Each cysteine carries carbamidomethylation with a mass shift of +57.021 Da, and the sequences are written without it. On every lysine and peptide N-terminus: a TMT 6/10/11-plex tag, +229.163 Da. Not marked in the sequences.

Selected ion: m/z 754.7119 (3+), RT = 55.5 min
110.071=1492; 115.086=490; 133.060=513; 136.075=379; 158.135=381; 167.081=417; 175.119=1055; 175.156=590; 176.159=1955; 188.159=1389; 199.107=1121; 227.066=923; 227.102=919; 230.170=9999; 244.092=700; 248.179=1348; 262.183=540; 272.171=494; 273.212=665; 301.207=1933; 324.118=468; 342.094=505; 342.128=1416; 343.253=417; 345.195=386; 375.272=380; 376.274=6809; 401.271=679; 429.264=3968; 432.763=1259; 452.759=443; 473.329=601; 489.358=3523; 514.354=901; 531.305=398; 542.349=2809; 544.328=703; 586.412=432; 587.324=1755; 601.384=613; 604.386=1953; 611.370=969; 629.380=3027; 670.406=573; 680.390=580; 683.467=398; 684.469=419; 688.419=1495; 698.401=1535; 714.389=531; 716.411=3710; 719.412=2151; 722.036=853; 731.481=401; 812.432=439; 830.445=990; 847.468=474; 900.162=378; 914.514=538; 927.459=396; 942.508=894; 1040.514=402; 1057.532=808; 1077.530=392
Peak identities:
- 376.27: y1
- 489.36: y2
- 604.39: y3
- 719.41: y4
- 847.47: y5
- 1077.53: y7
- 301.21: b1
- 429.26: b2
- 542.35: b3
- 629.38: b4
- 716.41: b5
- 942.51: b7
- 1057.53: b8
- 830.45: y5-NH3
- 611.37: b4-H2O
- 698.40: b5-H2O
- 1040.51: b8-NH3
- 273.21: a1
- 401.27: a2
- 514.35: a3
- 601.38: a4
- 688.42: a5
- 914.51: a7
- 199.11: int(PE-CO)
- 227.10: int(PE)
- 244.09: int(DQ)
- 324.12: int(PED-H2O)
- 342.13: int(PED)
- 230.17: cleaved tag
Possible peptides: {"AQLSSPEDQDDQDDIK": "confident"}
Modifications: only the fixed ones
Calculated monoisotopic mass: 2261.1065 Da
Error: +3.3 ppm
Cleavages seen: 13 of 15
Neutral mass: 2261.114 Da

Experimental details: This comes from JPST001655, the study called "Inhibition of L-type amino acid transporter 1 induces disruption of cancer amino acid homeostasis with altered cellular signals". Sample origin: Homo sapiens. Sample conditions: material: biliary tract cancer cells; strain: KKU-055; time: 30 min; extract: Fe(III)-IMAC phosphopeptide enrichment. The digesting enzyme was trypsin. Spectrometer: Q Exactive.